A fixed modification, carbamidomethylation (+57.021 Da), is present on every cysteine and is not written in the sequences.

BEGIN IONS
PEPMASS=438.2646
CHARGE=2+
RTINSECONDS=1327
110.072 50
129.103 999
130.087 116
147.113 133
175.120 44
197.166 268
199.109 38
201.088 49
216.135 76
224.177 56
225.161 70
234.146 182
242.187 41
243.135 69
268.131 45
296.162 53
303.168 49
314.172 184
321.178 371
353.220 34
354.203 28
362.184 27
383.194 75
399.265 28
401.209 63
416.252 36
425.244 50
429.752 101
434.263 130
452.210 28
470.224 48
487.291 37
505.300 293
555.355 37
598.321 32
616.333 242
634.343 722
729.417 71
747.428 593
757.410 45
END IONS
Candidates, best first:
- KIEALSSK | 99%
Theoretical neutral mass: 874.5124 Da | Mass error: +2.6 ppm | Intensity explained: 86% | Taxon: Homo sapiens | Order taken from the database: none
Marked peaks: 129.103: y1-H2O+, 130.087: y1-NH3+, 147.113: y1+, 201.088: EA internal, 216.135: y2-H2O+, 224.177: b2-H2O+, 225.161: b2-NH3+, 234.146: y2+, 242.187: b2+, 243.135: IE internal, 296.162: IEA-H2O internal, 303.168: y3-H2O+, 314.172: IEA internal, 321.178: y3+, 353.220: b3-H2O+, 354.203: b3-NH3+, 416.252: y4-H2O+, 425.244: b4-NH3+, 429.752: parent-NH3++, 434.263: y4+, 487.291: y5-H2O+, 505.300: y5+, 555.355: b5+, 616.333: y6-H2O+, 634.343: y6+, 729.417: b7+, 747.428: y7+

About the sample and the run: Biological source: Homo sapiens. Tandem mass spectra were obtained by HCD.